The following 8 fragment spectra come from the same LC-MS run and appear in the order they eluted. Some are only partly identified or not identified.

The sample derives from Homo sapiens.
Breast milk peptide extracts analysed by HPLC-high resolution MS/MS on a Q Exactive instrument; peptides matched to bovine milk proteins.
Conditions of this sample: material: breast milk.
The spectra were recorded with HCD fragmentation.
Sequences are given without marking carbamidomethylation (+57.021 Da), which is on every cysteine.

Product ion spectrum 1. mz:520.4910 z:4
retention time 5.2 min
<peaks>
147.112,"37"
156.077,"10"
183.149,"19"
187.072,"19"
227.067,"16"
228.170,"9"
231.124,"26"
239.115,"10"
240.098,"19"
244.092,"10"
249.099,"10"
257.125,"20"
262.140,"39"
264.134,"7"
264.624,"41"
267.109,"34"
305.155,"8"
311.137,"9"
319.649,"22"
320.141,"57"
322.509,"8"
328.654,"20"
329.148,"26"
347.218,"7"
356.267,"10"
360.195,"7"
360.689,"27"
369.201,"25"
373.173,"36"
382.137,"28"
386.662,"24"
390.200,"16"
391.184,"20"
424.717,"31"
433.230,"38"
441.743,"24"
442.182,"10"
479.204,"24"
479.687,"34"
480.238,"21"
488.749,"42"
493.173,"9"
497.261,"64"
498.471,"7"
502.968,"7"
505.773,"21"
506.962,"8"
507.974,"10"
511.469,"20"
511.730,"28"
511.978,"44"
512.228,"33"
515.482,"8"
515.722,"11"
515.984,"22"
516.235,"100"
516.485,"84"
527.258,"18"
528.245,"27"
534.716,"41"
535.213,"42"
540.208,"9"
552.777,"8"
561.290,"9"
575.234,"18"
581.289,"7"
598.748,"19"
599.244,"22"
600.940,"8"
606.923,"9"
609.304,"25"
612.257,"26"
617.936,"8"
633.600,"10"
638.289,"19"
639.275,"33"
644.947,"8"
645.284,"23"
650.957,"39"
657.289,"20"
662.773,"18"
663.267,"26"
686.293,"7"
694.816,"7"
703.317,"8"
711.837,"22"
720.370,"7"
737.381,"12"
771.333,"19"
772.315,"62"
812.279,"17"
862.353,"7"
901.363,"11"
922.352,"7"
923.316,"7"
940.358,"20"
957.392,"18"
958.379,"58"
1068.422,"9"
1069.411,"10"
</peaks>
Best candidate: KVKHEDQQQGEDEHQ(+0.98)DK
Certainty: 99%
Modifications: deamidation on Q15 | Intensity explained: 68% | Residues whose order the peaks leave open: H4-D6
Matched peaks: {"147.112": "y1", "187.072": "internal-GE", "228.170": "b2", "239.115": "internal-HE-28", "244.092": "internal-DQ", "249.099": "internal-HE-18", "257.125": "internal-QQ", "262.140": "y2", "264.624": "y4^2", "267.109": "internal-HE", "320.141": "y5-18^2", "329.148": "y5^2", "356.267": "b3", "360.195": "b6-18^2", "360.689": "b6-17^2", "369.201": "b6^2", "373.173": "y3-18", "382.137": "internal-HED", "386.662": "y6^2", "391.184": "y3", "424.717": "b7-17^2", "433.230": "b7^2", "442.182": "y7-18^2", "479.687": "y8^2", "488.749": "b8-17^2", "497.261": "b8^2", "515.984": "precursor-18^4", "516.235": "precursor-17^4", "516.485": "precursor-17^4 M+1", "528.245": "y4", "534.716": "y9-18^2", "535.213": "y9-17^2", "552.777": "b9-17^2", "561.290": "b9^2", "575.234": "y14^3", "581.289": "b10-17^2", "598.748": "y10-18^2", "599.244": "y10-17^2", "617.936": "y15^3", "639.275": "y5-18", "644.947": "b16^3", "650.957": "y16^3", "657.289": "y5", "662.773": "y11-18^2", "663.267": "y11-17^2", "703.317": "b12-17^2", "711.837": "b12^2", "720.370": "b6-17", "772.315": "y6", "862.353": "y14^2", "901.363": "y7", "940.358": "y8-18", "958.379": "y8", "1068.422": "y9-18", "1069.411": "y9-17"}

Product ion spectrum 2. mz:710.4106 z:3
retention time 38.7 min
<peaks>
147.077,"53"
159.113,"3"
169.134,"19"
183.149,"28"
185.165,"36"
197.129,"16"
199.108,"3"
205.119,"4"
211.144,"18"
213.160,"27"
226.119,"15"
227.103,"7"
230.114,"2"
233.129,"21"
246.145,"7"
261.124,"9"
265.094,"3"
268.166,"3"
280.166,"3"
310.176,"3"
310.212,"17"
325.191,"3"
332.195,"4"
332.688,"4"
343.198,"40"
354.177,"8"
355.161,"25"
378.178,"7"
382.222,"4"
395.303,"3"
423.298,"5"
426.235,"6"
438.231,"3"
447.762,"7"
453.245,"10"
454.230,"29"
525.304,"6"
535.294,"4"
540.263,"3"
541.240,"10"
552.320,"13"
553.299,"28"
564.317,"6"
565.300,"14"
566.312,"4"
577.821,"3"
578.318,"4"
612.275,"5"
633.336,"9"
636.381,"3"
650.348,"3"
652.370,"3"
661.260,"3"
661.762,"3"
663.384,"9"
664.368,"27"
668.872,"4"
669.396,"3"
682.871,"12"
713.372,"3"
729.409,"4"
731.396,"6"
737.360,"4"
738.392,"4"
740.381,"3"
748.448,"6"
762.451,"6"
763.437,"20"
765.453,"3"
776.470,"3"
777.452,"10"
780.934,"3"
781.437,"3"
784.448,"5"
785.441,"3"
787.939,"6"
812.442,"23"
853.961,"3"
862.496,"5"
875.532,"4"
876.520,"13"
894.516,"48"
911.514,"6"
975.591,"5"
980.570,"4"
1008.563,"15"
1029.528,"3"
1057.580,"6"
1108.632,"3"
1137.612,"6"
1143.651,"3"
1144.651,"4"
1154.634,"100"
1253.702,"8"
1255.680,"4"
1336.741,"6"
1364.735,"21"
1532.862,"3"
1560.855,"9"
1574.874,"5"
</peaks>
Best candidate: VLPIPQQ(+0.98)VVPYPQRAVPVQ
Certainty: 55%
Lower-ranked matches: VLPIPQ(+0.98)QVVPYPQRAVPVQ (45%)
Matched peaks (best match): {"147.077": "y1", "185.165": "a2", "213.160": "b2", "246.145": "y2", "268.166": "internal-AVP", "310.212": "b3", "343.198": "y3", "355.161": "internal-PQQ(+0.98)", "382.222": "internal-PQR", "395.303": "a4", "423.298": "b4", "447.762": "y8^2", "454.230": "internal-PQQ(+0.98)V", "553.299": "internal-PQQ(+0.98)VV", "565.300": "internal-PIPQQ(+0.98)", "577.821": "y10^2", "578.318": "y10^2 M+1", "650.348": "internal-PQQ(+0.98)VVP", "664.368": "internal-PIPQQ(+0.98)V", "713.372": "internal-PYPQRA", "777.452": "b7", "853.961": "y15^2", "876.520": "b8", "894.516": "y8", "975.591": "b9", "1057.580": "y9", "1137.612": "y10-17", "1154.634": "y10", "1253.702": "y11"}

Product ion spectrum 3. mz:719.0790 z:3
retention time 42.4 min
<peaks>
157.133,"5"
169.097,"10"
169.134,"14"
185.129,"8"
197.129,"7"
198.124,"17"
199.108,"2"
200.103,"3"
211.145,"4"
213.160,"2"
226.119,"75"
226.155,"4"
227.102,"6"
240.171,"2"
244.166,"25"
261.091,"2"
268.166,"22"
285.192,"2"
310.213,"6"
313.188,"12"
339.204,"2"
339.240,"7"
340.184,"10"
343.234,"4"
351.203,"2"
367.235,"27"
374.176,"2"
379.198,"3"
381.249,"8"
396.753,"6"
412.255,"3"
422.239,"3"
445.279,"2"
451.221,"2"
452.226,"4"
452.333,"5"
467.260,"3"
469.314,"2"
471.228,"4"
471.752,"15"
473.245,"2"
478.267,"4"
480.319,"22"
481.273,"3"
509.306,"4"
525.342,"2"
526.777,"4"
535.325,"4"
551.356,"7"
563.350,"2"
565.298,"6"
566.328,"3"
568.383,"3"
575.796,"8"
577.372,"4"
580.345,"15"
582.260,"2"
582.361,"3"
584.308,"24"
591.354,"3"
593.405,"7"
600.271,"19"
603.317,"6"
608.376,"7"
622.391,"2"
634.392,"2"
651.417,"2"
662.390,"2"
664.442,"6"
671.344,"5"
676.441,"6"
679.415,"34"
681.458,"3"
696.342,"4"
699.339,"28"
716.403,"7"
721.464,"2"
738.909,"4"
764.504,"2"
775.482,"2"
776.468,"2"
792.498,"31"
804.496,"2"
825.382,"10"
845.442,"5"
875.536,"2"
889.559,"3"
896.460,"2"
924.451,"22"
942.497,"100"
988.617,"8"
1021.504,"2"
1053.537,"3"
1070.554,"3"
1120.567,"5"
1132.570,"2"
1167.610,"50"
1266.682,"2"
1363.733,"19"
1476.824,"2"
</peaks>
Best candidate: LAQPAVVLPVPQPEIMEVPK
Certainty: 99%
Modifications: none | Intensity explained: 79% | Residues whose order the peaks leave open: L1-A2, P4-A5, M16-E17, P19-K20
Matched peaks: {"157.133": "a2", "169.097": "internal-PA", "169.134": "internal-PV-28", "185.129": "b2", "197.129": "internal-PV", "198.124": "internal-QP-28", "199.108": "internal-PE-28", "200.103": "internal-AQ", "211.145": "internal-LP", "213.160": "internal-VL", "226.119": "internal-QP", "226.155": "y2-18", "227.102": "internal-PE", "244.166": "y2", "261.091": "internal-ME", "268.166": "internal-PAV", "285.192": "a3", "310.213": "internal-VLP", "313.188": "b3", "343.234": "y3", "367.235": "internal-PAVV", "374.176": "internal-EIM", "422.239": "internal-PVPQ", "471.228": "internal-PEIM", "471.752": "y8^2", "473.245": "internal-IMEV", "480.319": "internal-PAVVL", "481.273": "b5", "526.777": "y9-18^2", "565.298": "internal-PQPEI", "575.796": "y10-17^2", "577.372": "internal-PAVVLP", "580.345": "b6", "584.308": "y10^2", "600.271": "internal-PEIME", "603.317": "y5", "651.417": "a7", "662.390": "b7-17", "679.415": "b7", "696.342": "internal-PQPEIM", "699.339": "internal-PEIMEV", "716.403": "y6", "738.909": "y13^2", "764.504": "a8", "792.498": "b8", "845.442": "y7", "889.559": "b9", "942.497": "y8", "988.617": "b10", "1053.537": "y9-17", "1070.554": "y9", "1167.610": "y10", "1266.682": "y11", "1363.733": "y12", "1476.824": "y13"}

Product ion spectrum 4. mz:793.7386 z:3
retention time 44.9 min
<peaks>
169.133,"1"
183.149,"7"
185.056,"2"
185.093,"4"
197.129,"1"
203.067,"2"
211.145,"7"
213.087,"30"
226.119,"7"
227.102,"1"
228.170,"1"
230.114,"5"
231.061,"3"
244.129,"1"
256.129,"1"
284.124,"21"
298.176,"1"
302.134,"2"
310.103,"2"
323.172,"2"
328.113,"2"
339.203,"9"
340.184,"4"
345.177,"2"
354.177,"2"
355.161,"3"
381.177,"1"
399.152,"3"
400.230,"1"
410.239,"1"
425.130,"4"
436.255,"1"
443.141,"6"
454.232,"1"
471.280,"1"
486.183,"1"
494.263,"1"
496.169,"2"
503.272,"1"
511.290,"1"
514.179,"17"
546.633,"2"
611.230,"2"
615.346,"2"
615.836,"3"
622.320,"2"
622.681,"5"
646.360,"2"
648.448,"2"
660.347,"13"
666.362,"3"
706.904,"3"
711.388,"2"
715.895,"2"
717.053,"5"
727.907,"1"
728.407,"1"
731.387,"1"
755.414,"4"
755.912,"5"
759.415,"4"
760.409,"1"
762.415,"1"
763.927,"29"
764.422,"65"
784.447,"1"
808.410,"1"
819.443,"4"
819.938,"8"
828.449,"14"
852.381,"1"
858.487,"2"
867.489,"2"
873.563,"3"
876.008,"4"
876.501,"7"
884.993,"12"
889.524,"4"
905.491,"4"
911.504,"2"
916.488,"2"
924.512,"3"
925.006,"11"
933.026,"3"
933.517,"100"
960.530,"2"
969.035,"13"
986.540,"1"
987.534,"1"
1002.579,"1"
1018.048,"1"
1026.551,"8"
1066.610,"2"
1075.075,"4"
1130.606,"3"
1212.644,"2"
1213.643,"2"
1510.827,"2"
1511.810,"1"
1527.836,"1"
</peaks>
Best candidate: DDPDAPLQPVTPLQLFEGRRN(+0.98)
Certainty: 95%
Modifications: deamidation on N21 | Intensity explained: 74% | Residues whose order the peaks leave open: P12-E17, G18-N21
Matched peaks: {"169.133": "internal-PV-28", "183.149": "internal-PL-28", "185.093": "internal-DP-28", "197.129": "internal-PV", "203.067": "a2", "211.145": "internal-PL", "213.087": "internal-DP", "226.119": "internal-QP", "231.061": "b2", "284.124": "internal-PDA", "298.176": "internal-PVT", "310.103": "b3-18", "328.113": "b3", "339.203": "internal-PLQ", "381.177": "internal-PDAP", "399.152": "internal-DPDA", "410.239": "internal-APLQ", "425.130": "b4-18", "436.255": "internal-PLQP", "443.141": "b4", "486.183": "a5", "494.263": "internal-PDAPL", "496.169": "b5-18", "503.272": "y4", "514.179": "b5", "611.230": "b6", "615.836": "y10^2", "622.320": "internal-PDAPLQ", "666.362": "y11^2", "715.895": "y12^2", "717.053": "y19^3", "755.414": "y13-18^2", "755.912": "y13-17^2", "764.422": "y13^2", "819.443": "y14-18^2", "819.938": "y14-17^2", "828.449": "y14^2", "852.381": "b8", "884.993": "y15^2", "924.512": "y16-18^2", "925.006": "y16-17^2", "933.517": "y16^2", "960.530": "y17-17^2", "969.035": "y17^2", "1018.048": "y18-17^2", "1026.551": "y18^2", "1075.075": "y19^2", "1212.644": "y10-18", "1213.643": "y10-17", "1510.827": "y13-17", "1527.836": "y13"}

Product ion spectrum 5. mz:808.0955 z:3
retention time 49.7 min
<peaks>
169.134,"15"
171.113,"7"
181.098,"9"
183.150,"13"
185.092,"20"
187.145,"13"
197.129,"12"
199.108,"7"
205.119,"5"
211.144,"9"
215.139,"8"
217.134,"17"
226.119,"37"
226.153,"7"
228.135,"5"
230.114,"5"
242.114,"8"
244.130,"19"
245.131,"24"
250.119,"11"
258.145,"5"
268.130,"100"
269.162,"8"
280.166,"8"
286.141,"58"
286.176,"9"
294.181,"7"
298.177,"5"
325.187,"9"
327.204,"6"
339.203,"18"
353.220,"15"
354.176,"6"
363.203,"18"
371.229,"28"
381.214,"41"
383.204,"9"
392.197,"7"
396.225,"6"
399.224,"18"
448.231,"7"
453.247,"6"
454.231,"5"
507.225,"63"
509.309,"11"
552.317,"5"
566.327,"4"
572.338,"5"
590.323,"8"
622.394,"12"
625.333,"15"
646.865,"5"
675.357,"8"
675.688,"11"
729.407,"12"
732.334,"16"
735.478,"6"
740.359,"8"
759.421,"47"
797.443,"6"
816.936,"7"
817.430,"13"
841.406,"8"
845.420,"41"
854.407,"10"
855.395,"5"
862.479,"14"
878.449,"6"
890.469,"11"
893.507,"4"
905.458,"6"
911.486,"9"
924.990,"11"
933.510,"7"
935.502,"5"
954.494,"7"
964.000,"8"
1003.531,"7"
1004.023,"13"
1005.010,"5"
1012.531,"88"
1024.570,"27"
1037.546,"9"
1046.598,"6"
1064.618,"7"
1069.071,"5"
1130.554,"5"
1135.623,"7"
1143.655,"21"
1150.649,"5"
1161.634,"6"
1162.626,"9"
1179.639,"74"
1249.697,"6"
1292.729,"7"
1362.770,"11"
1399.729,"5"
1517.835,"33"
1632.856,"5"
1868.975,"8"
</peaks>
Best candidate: SPTIPFFDPQIPKLTDLENLH
Certainty: 99%
Modifications: none | Intensity explained: 66% | Residues whose order the peaks leave open: S1-P2, P9-Q10, P12-K13, L17-E18, L20-H21
Matched peaks: {"171.113": "internal-PT-28", "181.098": "internal-PT-18", "183.150": "internal-IP-28", "185.092": "b2", "187.145": "internal-TI-28", "197.129": "internal-TI-18", "199.108": "internal-PT", "211.144": "internal-IP", "215.139": "internal-TI", "217.134": "internal-PF-28", "226.119": "internal-PQ", "226.153": "internal-PK", "228.135": "internal-NL", "245.131": "internal-PF", "258.145": "a3", "268.130": "b3-18", "269.162": "y2", "286.141": "b3", "339.203": "internal-PQI", "371.229": "a4", "381.214": "b4-18", "383.204": "y3", "392.197": "internal-PFF", "399.224": "b4", "454.231": "internal-DPQI", "507.225": "internal-PFFD", "590.323": "y10^2", "625.333": "y5", "646.865": "y11^2", "732.334": "internal-PFFDPQ", "740.359": "y6", "759.421": "y13^2", "816.936": "y14^2", "817.430": "y14^2 M+1", "841.406": "y7", "890.469": "y15^2", "954.494": "y8", "964.000": "y16^2", "1003.531": "y17-18^2", "1004.023": "y17-17^2", "1012.531": "y17^2", "1069.071": "y18^2", "1130.554": "b10", "1161.634": "y10-18", "1179.639": "y10", "1292.729": "y11", "1517.835": "y13", "1632.856": "y14"}

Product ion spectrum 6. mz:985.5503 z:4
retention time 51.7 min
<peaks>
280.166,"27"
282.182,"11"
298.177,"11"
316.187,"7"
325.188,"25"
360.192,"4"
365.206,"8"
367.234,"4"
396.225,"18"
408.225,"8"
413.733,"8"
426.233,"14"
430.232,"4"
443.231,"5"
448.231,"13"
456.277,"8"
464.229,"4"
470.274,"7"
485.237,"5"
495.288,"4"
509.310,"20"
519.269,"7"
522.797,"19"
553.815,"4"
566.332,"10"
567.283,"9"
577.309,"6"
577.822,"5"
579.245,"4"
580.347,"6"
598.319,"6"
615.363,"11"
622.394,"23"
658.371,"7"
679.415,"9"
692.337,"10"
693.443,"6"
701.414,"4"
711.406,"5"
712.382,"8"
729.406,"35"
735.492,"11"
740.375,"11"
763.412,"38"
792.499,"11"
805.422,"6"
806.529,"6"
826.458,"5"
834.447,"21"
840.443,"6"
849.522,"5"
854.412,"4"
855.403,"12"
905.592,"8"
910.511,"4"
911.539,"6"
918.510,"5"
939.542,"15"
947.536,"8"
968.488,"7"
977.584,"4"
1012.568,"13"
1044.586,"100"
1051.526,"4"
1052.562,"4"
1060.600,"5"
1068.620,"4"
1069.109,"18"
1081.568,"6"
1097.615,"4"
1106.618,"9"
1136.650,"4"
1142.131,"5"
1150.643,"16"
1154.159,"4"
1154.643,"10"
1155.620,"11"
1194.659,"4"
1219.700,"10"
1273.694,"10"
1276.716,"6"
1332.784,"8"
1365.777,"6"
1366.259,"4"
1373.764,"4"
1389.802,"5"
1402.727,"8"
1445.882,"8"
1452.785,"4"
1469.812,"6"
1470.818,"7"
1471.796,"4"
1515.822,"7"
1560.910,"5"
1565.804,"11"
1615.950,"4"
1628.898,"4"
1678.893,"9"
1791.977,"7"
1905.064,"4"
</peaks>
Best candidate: AVPVQALLLNQELLLN(+0.98)PTHQIYPVTQPLAPVHNPIS
Certainty: 60%
Lower-ranked matches: AVPVQALLLNQELLLNPTHQ(+0.98)IYPVTQPLAPVHNPIS (30%)
Matched peaks (best match): {"282.182": "internal-PLA", "298.177": "y3-18", "316.187": "y3", "325.188": "internal-PVQ", "360.192": "internal-YPV", "367.234": "b4", "396.225": "internal-PVQA", "426.233": "internal-PVTQ", "430.232": "y4", "448.231": "internal-PVHN", "464.229": "internal-PTHQ", "485.237": "internal-LNQE", "495.288": "b5", "509.310": "internal-PVQAL", "522.797": "y10^2", "566.332": "b6", "567.283": "y5", "577.309": "internal-PTHQI", "577.822": "y11-18^2", "615.363": "internal-PLAPVH", "622.394": "internal-PVQALL", "658.371": "internal-PVHNPI", "679.415": "b7", "740.375": "internal-PTHQIY", "763.412": "y7", "792.499": "b8", "834.447": "y8", "905.592": "b9", "947.536": "y9", "1044.586": "y10", "1097.615": "b20^2", "1154.159": "b21^2", "1154.643": "y11-18", "1155.620": "y11-17", "1273.694": "y12", "1276.716": "b12", "1389.802": "b13", "1452.785": "y14-17", "1469.812": "y14", "1470.818": "y14 M+1", "1628.898": "b30-17^2"}

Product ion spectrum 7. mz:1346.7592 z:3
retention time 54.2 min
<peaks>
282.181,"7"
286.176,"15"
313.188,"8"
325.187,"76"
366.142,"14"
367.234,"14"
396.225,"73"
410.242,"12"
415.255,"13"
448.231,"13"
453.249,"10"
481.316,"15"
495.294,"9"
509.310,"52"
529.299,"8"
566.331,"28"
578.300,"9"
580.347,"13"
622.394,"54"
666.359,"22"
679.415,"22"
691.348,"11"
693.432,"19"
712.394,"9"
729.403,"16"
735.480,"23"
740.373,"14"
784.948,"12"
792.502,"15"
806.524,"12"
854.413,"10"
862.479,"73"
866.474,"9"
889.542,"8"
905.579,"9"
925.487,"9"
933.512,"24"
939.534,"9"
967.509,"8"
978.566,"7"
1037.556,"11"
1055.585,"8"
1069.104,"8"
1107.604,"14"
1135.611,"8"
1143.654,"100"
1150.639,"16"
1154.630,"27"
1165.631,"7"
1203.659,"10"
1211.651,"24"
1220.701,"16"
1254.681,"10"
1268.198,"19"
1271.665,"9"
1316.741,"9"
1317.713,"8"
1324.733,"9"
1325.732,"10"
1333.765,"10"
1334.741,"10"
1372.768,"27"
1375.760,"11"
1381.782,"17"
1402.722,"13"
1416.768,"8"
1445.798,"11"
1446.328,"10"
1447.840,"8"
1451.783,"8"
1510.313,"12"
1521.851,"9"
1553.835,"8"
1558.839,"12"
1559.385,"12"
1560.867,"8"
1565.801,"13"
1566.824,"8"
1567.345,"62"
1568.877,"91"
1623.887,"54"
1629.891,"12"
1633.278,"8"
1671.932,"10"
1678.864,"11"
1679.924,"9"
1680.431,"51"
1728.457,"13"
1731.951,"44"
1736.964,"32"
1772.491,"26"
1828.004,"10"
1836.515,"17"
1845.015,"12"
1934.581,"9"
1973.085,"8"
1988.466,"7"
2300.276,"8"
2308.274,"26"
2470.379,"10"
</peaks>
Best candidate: AVPVQALLLNQ(+0.98)ELLLNPTHQIYPVTQPLAPVHNPISV
Certainty: 80%
Lower-ranked matches: AVPVQALLLN(+0.98)QELLLNPTHQIYPVTQPLAPVHNPISV (20%)
Matched peaks (best match): {"282.181": "internal-PLA", "313.188": "internal-QAL", "325.187": "internal-PVQ", "367.234": "b4", "396.225": "internal-PVQA", "410.242": "internal-QPLA", "415.255": "y4", "448.231": "internal-PVHN", "495.294": "b5", "509.310": "internal-PVQAL", "529.299": "y5", "566.331": "b6", "622.394": "internal-PVQALL", "666.359": "y6", "679.415": "b7", "740.373": "internal-PTHQIY", "784.948": "y15^2", "792.502": "b8", "862.479": "y8", "866.474": "y16^2", "905.579": "b9", "933.512": "y9", "1055.585": "y19^2", "1143.654": "y11", "1154.630": "y21^2", "1211.651": "y22^2", "1254.681": "y12-17", "1268.198": "y23^2", "1324.733": "y24^2", "1333.765": "b24^2", "1372.768": "y13", "1375.760": "b25-17^2", "1445.798": "y26^2", "1510.313": "y27^2", "1558.839": "y28-17^2", "1567.345": "y28^2", "1568.877": "y15", "1623.887": "y29^2", "1671.932": "y30-17^2", "1680.431": "y30^2", "1728.457": "y31-17^2", "1731.951": "y16", "1736.964": "y31^2", "1772.491": "y32^2", "1828.004": "y17-17", "1836.515": "y33^2", "1845.015": "y17", "1934.581": "y35^2", "1973.085": "y18", "2308.274": "y21", "2470.379": "b22"}

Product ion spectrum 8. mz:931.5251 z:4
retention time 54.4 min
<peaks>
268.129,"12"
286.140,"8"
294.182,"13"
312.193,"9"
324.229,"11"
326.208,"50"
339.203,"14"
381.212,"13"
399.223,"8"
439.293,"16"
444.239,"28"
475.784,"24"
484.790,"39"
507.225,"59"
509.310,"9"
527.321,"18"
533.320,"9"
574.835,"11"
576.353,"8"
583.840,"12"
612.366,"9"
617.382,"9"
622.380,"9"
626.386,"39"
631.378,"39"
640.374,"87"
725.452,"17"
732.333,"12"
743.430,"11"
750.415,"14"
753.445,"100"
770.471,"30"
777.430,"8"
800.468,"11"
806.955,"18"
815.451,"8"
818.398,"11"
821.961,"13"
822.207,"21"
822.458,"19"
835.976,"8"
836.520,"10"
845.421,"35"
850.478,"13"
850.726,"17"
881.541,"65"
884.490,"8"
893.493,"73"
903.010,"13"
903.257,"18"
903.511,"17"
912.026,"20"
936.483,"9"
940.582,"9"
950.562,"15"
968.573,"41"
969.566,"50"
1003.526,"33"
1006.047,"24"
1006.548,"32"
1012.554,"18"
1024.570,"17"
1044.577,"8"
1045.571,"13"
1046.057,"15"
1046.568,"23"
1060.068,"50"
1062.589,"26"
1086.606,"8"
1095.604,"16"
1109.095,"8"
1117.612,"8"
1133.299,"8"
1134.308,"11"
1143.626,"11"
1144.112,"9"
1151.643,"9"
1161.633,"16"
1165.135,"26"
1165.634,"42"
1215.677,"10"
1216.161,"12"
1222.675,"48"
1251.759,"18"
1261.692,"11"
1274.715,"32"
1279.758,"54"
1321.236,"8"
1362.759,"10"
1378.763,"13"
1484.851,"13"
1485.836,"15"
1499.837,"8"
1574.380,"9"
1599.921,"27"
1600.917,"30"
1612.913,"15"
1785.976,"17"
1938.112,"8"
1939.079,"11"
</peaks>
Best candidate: GRVMPVLKSPTIPFFDPQIPKLTDLENLHLPLP
Certainty: 99%
Modifications: none | Intensity explained: 60% | Residues whose order the peaks leave open: G1-M4, P5-L7, P13-F15, P17-Q18, P20-L22, T23-L28, P31-P33
Matched peaks: {"268.129": "internal-SPT-18", "286.140": "internal-SPT", "294.182": "internal-PTI-18", "312.193": "internal-PTI", "324.229": "internal-LPL", "326.208": "y3", "339.203": "internal-PQI", "399.223": "internal-SPTI", "439.293": "y4", "444.239": "b4", "475.784": "b9-18^2", "484.790": "b9^2", "507.225": "internal-PFFD", "533.320": "b10^2", "574.835": "b11-18^2", "576.353": "y5", "583.840": "b11^2", "631.378": "b12-18^2", "725.452": "a7", "732.333": "internal-PFFDPQ", "743.430": "y13-17^2", "753.445": "b7", "800.468": "y14^2", "815.451": "y21^3", "835.976": "b15^2", "881.541": "b8", "884.490": "b16-18^2", "893.493": "b16^2", "912.026": "y16-18^2", "940.582": "a9", "950.562": "b9-18", "968.573": "b9", "969.566": "y17^2", "1006.047": "b18^2", "1006.548": "b18^2 M+1", "1062.589": "b19^2", "1095.604": "b29^3", "1133.299": "b30^3", "1165.135": "y20-18^2", "1165.634": "y20-18^2 M+1", "1222.675": "y21^2", "1251.759": "a12", "1261.692": "y11", "1279.758": "b12", "1484.851": "y13-18", "1485.836": "y26^2", "1574.380": "b28^2", "1599.921": "y14", "1600.917": "y14 M+1", "1785.976": "b16", "1938.112": "y17"}